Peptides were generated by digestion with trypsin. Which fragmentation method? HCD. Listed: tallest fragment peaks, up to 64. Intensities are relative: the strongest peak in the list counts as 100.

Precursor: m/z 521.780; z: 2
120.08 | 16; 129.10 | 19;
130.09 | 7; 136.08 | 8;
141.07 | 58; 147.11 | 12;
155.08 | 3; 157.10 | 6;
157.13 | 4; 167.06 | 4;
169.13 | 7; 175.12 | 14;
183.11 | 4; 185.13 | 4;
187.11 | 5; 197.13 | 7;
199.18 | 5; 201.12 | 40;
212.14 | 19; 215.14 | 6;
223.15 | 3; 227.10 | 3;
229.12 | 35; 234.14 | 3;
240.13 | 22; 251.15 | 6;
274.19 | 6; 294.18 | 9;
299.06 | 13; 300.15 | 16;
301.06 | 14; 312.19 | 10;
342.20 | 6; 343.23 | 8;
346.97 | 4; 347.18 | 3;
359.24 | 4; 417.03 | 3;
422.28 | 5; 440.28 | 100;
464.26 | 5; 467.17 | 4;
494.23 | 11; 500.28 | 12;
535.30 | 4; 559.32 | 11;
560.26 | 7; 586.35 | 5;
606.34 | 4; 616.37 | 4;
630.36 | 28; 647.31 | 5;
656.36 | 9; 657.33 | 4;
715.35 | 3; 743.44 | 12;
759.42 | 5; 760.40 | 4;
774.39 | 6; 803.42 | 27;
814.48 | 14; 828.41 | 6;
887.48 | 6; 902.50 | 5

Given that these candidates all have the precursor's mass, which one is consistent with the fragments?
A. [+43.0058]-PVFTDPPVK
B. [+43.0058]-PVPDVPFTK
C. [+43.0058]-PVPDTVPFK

A, that is, [+43.0058]-PVFTDPPVK. Number of matched b and y ions: 8 for A, 5 for B and 6 for C.

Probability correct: 99%
Annotated peaks: Imm-F (120.08) | y1-H2O (129.10) | y1-NH3 (130.09) | b1 (141.07) | y1 (147.11) | a2 (212.14) | b2 (240.13) | internal PPV (294.18) | y3 (343.23) | y4 (440.28) | y6 (656.36) | y7 (803.42) | y8 (902.50)
Probably co-isolated: DLALAAEALR [z=2] - y1 (175.12) | b2 (229.12) | b3 (300.15) | y3 (359.24) | y5 (559.32) | y6 (630.36) | y7 (743.44) | y8 (814.48)